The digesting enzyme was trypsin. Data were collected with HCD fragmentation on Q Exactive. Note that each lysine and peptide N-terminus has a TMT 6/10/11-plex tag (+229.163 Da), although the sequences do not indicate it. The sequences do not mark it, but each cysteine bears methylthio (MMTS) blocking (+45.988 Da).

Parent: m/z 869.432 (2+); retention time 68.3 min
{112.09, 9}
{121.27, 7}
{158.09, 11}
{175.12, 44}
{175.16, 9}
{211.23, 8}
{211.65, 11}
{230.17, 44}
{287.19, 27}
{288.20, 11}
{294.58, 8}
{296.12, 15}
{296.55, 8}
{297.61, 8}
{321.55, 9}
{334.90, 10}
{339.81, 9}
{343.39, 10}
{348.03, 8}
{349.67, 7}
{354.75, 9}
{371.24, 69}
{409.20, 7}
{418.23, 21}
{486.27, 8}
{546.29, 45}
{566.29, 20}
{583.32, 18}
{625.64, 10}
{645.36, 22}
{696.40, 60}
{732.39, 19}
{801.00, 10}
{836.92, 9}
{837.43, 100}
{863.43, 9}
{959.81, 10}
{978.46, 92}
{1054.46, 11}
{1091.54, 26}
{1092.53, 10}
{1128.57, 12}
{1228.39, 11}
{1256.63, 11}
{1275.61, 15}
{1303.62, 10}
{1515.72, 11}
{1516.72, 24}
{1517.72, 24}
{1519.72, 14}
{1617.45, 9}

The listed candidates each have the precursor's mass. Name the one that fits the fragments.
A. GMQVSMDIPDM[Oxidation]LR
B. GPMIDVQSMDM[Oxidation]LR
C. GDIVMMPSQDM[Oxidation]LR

Answer: A, GMQVSMDIPDM[Oxidation]LR. Ion matches (b and y): 11 for A, 4 for B and 4 for C.

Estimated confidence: 99%
Fragment ions:
m/z 112.09: imm R-17
m/z 158.09: y(1)-17
m/z 175.12: y(1)
m/z 230.17: intact tag
m/z 287.19: b(1)
m/z 288.20: y(2)
m/z 371.24: y(3)-64
m/z 418.23: b(2)
m/z 486.27: y(4)-64
m/z 546.29: b(3)
m/z 583.32: y(5)-64
m/z 645.36: b(4)
m/z 696.40: y(6)-64
m/z 732.39: b(5)
m/z 837.43: precursor-64(2+)
m/z 863.43: b(6)
m/z 978.46: b(7)
m/z 1091.54: b(8)
m/z 1128.57: y(10)-64
m/z 1256.63: y(11)-64
m/z 1303.62: b(10)